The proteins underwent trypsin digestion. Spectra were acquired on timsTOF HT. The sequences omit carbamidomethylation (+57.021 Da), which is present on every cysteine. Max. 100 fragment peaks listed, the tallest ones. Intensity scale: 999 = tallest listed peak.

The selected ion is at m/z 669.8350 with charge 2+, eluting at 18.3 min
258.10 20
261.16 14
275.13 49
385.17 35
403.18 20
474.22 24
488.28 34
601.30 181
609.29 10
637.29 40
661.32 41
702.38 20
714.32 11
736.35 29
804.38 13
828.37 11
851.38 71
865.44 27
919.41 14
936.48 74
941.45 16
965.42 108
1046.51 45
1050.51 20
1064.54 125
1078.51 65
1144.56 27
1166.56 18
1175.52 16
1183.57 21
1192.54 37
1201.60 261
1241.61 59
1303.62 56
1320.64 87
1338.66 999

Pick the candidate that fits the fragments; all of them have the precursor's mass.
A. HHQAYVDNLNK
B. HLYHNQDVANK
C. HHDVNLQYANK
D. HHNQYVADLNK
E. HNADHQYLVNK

HHQAYVDNLNK, candidate A. Series b and y, matched ions: 17 for A, 5 for B, 7 for C, 8 for D and 5 for E.

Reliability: 99%
Identified fragments:
y2	261.16
y4	488.28
y6	702.38
y7	865.44
y8	936.48
y9	1064.54
y10	1201.60
y10++	601.30
b2	275.13
b3	403.18
b4	474.22
b5	637.29
b6	736.35
b7	851.38
b8	965.42
b9	1078.51
b10	1192.54
b3-H2O	385.17
b10-NH3	1175.52
a5	609.29
a9	1050.51
precursor-NH3++	661.32
precursor	1338.66